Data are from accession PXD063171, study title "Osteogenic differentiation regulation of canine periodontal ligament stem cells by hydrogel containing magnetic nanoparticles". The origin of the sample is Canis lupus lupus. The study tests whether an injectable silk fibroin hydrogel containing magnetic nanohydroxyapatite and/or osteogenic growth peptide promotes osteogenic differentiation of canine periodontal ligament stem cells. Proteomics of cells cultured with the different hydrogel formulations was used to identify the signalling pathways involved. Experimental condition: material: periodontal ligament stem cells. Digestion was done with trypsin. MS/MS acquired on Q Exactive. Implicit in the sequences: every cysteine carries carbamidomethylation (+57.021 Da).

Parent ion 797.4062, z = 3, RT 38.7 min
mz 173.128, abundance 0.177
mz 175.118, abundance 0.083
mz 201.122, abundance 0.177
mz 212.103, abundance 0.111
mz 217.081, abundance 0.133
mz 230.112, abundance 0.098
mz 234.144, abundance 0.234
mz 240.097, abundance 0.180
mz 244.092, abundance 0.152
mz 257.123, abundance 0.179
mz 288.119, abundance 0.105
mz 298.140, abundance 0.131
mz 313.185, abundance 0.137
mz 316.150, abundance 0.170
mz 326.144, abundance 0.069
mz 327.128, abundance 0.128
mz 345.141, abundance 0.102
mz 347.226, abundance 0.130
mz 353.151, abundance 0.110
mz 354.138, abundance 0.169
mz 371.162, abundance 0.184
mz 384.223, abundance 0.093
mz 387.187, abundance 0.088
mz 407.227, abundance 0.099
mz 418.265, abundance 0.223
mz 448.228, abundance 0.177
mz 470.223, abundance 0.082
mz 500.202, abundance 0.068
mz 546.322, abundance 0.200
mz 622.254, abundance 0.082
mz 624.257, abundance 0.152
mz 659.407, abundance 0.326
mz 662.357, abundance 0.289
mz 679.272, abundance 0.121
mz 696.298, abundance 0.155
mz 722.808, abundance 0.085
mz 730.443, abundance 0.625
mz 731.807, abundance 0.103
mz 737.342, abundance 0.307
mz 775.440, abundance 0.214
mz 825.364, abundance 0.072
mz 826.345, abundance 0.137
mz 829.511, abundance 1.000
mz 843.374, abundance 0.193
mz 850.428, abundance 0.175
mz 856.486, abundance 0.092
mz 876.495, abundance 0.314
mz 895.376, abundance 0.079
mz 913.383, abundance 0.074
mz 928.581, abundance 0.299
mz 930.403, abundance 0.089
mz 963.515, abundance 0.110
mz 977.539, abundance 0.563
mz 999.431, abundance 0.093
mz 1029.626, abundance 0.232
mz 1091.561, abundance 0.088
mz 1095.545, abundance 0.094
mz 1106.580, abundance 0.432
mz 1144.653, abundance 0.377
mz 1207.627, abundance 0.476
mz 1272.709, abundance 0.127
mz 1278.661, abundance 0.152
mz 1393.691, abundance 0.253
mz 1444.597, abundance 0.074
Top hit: no peptide assigned
Neutral mass: 2389.197 Da